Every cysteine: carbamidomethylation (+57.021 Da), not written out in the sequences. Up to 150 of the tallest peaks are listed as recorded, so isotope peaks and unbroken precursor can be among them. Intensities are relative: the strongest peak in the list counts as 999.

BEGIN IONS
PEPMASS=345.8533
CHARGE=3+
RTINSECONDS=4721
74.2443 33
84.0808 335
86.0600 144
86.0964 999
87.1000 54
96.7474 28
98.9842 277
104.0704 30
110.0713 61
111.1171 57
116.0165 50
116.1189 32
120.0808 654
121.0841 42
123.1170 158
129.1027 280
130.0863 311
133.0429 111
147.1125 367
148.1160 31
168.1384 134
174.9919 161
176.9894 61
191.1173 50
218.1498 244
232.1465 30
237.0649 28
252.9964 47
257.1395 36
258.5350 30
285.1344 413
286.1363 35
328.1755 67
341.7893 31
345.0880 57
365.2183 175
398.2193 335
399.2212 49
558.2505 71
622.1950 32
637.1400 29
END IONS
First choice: FHLCLFAK
How sure: secure
Formula: C50H74N12O10S; Calculated mass: 1034.5372 Da; Precursor error: +0.9 ppm; Intensity explained: 75%; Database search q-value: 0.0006; Protein: DNA polymerase III subunit alpha (dnaE, P56157); Organism: Helicobacter pylori; Order not shown by the fragments: F1-H2
Fragment matches:
m/z 147.1125: y1 +K
m/z 218.1498: y2 +A
m/z 365.2183: y3 +F
m/z 285.1344: b2 +FH
m/z 398.2193: b3 +L
m/z 558.2505: b4 +C
m/z 129.1027: y1-H2O
m/z 130.0863: y1-NH3
m/z 257.1395: a2
m/z 84.0808: immonium K-NH3
m/z 86.0964: immonium L/I
m/z 110.0713: immonium H
m/z 120.0808: immonium F
m/z 133.0429: immonium C(cam)
m/z 87.1000: immonium L/I 13C
m/z 121.0841: immonium F 13C
m/z 148.1160: y1 13C
m/z 286.1363: b2 13C
m/z 399.2212: b3 13C

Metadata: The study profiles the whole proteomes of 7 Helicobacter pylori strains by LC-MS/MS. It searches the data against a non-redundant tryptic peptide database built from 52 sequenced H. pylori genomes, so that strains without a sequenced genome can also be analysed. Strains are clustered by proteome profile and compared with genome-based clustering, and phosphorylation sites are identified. Sample conditions: organism: Helicobacter pylori. enzyme=trypsin.